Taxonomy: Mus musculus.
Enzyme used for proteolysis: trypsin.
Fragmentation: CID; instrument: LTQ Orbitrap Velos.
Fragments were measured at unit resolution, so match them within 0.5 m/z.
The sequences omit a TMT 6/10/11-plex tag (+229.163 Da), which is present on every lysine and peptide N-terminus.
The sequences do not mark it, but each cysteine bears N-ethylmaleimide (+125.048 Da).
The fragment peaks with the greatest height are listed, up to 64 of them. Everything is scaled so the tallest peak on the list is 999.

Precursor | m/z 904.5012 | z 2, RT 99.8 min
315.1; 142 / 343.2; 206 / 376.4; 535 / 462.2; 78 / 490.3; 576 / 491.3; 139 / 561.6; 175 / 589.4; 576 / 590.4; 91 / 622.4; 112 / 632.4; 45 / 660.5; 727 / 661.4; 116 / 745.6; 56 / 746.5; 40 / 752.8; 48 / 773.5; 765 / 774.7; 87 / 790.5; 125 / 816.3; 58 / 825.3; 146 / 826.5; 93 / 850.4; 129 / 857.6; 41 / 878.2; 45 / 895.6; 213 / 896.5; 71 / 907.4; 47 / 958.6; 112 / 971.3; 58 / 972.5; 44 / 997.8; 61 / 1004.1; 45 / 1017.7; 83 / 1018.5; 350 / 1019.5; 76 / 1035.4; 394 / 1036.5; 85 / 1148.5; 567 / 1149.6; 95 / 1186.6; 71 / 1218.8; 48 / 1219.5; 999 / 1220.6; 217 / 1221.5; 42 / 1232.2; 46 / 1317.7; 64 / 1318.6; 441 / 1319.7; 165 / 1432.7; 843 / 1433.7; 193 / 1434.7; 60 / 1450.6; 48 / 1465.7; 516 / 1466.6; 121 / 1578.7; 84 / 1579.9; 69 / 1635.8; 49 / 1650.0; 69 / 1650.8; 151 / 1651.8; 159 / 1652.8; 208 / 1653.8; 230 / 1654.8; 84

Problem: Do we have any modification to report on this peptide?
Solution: The answer is no.

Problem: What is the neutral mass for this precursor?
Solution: 1806.988 Da, calculated as (m/z − 1.00728) × 2.

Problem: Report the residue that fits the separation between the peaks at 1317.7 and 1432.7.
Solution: Difference 115.0, in line with aspartate (D) (residue mass 115.0).

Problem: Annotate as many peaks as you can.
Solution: y1+ +K = 376.4 | y2+ +D = 491.3 | y3+ +M = 622.4 | y4+ +C = 850.4 | y5+ +G = 907.4 | y6+ +Q = 1035.4 | y7+ +L = 1148.5 | y8+ +A = 1219.5 | y9+ +V = 1318.6 | y10+ +F = 1465.7 | b1+ +L = 343.2 | b2+ +F = 490.3 | b3+ +V = 589.4 | b4+ +A = 660.5 | b5+ +L = 773.5 | b7+ +QG = 958.6 | b8+ +C = 1186.6 | b9+ +M = 1317.7 | b10+ +D = 1432.7 | a1+ = 315.1 | a2+ = 462.2 | a4+ = 632.4 | precursor-H2O++ = 895.6 | b3+ iso1 = 590.4 | b4+ iso1 = 661.4 | b5+ iso1 = 774.7 | y6+ iso1 = 1036.5 | y7+ iso1 = 1149.6 | y8+ iso1 = 1220.6 | y9+ iso1 = 1319.7 | b10+ iso1 = 1433.7 | y10+ iso1 = 1466.6

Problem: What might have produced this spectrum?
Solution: LFVALQGCMDK, 0.99

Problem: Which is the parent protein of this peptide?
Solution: Very long-chain specific acyl-CoA dehydrogenase, mitochondrial (Acadvl, P50544), residues 471 to 481.

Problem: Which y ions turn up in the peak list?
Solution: y1, y2, y3, y4, y5, y6, y7, y8, y9 and y10.